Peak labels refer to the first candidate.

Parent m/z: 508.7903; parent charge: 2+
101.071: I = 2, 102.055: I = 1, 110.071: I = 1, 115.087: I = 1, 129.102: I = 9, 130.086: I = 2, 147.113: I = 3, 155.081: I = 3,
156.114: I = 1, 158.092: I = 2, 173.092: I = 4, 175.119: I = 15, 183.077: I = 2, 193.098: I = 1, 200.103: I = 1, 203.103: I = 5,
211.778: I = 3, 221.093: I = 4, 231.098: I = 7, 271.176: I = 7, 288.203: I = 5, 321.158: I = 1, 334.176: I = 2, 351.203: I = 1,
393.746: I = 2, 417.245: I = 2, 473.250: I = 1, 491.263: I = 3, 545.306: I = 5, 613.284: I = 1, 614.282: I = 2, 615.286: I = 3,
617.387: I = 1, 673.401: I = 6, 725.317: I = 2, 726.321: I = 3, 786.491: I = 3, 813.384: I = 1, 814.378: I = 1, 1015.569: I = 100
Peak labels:
| m/z | ion |
|---|---|
| 175.119 | y1 |
| 288.203 | y2 |
| 417.245 | y3 |
| 545.306 | y4 |
| 673.401 | y5 |
| 786.491 | y6 |
| 393.746 | y6^2 |
| 231.098 | b2 |
| 158.092 | y1-NH3 |
| 271.176 | y2-NH3 |
| 203.103 | a2 |
| 101.071 | immonium Q |
| 102.055 | immonium E |
Putative peptide: TEIKQELR (confident, 99%)
Modified residues: none | Elemental formula: C43H77N13O15 | Mass error: -0.2 ppm | Explained intensity: 28% | Backbone bonds with an ion: 6 of 7 | Protein match: 2,3,4,5-tetrahydropyridine-2,6-dicarboxylate N-acetyltransferase (dapH, O34981) | Residues: 227-234

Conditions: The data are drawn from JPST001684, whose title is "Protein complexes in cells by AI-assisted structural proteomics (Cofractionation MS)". Sample source (organism): Bacillus subtilis subsp. subtilis str. 168. The sample: strain: 168. Protease for the digest: trypsin. Instrument: Q Exactive.